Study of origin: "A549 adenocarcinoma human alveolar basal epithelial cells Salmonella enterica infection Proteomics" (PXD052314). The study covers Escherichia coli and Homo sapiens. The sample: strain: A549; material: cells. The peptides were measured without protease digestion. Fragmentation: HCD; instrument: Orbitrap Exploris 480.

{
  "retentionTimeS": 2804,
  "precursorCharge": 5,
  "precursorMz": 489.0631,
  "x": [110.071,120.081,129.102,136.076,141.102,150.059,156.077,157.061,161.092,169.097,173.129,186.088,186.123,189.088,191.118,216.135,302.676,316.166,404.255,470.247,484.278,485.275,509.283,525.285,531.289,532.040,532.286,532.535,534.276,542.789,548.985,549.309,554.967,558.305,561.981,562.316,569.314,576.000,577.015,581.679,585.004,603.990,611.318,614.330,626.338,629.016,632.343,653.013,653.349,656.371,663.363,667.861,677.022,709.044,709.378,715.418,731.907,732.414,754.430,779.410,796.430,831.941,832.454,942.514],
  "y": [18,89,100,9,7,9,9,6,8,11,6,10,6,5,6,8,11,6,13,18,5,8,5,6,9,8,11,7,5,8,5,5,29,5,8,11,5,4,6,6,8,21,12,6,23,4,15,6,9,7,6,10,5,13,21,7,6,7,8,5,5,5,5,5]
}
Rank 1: TSKPAFFAEKLHQAMKGVGTRH (0.99)
Molecular formula: C109H173N33O29S
Monoisotopic mass: 2440.2798 Da
Error: -0.3 ppm
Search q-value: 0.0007
Source protein: Annexin A1 (ANXA1, P04083)
Peak identities:
  110.071 immonium H
  120.081 immonium F
  141.102 int PA-CO
  156.077 y1
  161.092 a2
  169.097 int PA
  186.123 int KG
  189.088 b2
  216.135 int SK
  316.166 int PAF
  470.247 y4
  485.275 b5
  531.289 y14+++
  534.276 y10-NH3++
  542.789 y10++
  554.967 y15+++
  569.314 y5
  603.990 y16+++
  611.318 y11++
  614.330 b6-H2O
  626.338 y6
  632.343 b6
  653.013 y17+++
  653.349 y17+++ M+1
  667.861 y12++
  677.022 b19+++
  709.044 y19+++
  709.378 y19+++ M+1
  731.907 y13++
  732.414 y13++ M+1
  754.430 y7
  779.410 b7
  796.430 y14++
  831.941 y15++